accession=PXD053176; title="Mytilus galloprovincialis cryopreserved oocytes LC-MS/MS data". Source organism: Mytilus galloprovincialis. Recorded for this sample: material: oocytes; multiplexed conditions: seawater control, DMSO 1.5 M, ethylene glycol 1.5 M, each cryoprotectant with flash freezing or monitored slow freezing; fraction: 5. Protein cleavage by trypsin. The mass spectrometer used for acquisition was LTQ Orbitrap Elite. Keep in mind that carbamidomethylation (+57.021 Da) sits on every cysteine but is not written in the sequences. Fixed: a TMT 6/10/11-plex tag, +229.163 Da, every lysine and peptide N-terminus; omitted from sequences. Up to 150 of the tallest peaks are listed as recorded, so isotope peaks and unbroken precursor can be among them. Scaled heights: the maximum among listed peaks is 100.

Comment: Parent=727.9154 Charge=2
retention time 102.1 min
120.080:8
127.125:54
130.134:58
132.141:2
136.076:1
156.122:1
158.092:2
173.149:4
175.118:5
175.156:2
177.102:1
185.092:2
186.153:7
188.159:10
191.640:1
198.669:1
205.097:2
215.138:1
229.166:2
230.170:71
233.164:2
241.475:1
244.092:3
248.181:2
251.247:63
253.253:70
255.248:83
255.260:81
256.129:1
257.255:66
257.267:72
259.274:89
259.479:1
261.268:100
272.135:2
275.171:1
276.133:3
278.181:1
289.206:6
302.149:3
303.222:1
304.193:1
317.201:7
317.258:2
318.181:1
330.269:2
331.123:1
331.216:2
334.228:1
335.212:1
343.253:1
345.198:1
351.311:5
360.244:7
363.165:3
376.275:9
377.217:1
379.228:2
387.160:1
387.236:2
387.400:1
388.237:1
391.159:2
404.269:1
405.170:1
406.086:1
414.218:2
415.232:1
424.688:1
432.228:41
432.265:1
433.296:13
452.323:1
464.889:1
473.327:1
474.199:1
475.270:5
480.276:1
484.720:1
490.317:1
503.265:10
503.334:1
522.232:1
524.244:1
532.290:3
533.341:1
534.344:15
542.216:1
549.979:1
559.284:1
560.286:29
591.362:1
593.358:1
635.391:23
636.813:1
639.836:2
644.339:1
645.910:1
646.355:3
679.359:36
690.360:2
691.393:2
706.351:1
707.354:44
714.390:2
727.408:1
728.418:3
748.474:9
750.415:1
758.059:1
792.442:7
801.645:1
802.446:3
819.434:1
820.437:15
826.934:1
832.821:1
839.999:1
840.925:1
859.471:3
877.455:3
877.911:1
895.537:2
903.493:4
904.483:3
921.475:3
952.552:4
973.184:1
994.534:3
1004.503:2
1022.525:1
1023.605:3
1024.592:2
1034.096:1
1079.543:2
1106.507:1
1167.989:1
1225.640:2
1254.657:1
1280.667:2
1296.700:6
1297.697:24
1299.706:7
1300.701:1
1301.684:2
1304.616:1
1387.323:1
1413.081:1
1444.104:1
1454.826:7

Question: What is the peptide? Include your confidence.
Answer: SDAGFITTGK
Estimated probability: 0.99

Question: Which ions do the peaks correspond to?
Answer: 230.170 cleaved tag | 130.134 reporter | 127.125 reporter | 707.354 b5 | 432.228 b2 | 679.359 a5 | 560.286 b4 | 635.391 y4 | 534.344 y3 | 820.437 b6 | 433.296 y2 | 503.265 b3 | 748.474 y5 | 376.275 y1 | 120.080 F immonium | 792.442 a6 | 1454.826 prec | 317.201 b1 | 289.206 a1 | 475.270 a3 | 1023.605 y8 | 244.092 internal-DAG | 994.534 a8 | 532.290 a4 | 276.133 internal-AGF | 895.537 y6 | 391.159 internal-DAGF | 414.218 b2-H2O | 1022.525 b8 | 318.181 internal-GFI

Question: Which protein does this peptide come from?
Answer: Vitelline envelope sperm lysin receptor C-terminal domain-containing protein (MGAL_10B057435, A0A8B6HQ57), residues 129 to 138.

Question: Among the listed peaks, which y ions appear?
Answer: y1, y2, y3, y4, y5, y6 and y8.

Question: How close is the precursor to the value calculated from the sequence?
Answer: Calculated m/z 727.9164 implies an error of -1.4 ppm.